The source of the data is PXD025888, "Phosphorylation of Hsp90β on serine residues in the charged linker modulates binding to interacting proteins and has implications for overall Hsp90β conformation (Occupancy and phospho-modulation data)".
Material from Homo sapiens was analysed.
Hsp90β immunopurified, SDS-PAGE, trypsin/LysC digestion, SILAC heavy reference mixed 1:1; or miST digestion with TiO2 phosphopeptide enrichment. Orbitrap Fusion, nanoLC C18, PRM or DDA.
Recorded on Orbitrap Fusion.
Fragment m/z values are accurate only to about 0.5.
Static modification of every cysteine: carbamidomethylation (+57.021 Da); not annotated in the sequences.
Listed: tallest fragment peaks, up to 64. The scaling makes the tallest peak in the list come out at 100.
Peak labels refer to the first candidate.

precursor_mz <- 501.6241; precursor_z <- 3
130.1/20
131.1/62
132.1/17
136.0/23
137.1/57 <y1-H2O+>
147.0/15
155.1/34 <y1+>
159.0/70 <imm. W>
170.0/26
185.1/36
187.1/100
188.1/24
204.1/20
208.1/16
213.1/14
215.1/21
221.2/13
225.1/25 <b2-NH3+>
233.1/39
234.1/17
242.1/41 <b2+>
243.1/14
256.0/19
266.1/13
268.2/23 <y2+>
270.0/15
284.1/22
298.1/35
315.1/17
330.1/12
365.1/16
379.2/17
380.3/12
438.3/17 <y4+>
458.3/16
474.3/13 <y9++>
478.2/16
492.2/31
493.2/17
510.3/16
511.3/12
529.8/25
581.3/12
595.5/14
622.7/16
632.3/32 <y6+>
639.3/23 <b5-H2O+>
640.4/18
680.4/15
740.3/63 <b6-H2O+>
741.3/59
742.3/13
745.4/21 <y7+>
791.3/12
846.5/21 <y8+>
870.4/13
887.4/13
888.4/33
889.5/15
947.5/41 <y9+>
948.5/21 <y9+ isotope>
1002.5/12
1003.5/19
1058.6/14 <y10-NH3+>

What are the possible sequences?
1. LQWQTTLGHAVLK[Label:13C(6)15N(2)] (99%)

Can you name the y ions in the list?
y1, y2, y4, y6, y7, y8 and y9.

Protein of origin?
Cullin-4A (CUL4A, Q13619), residues 567 to 579.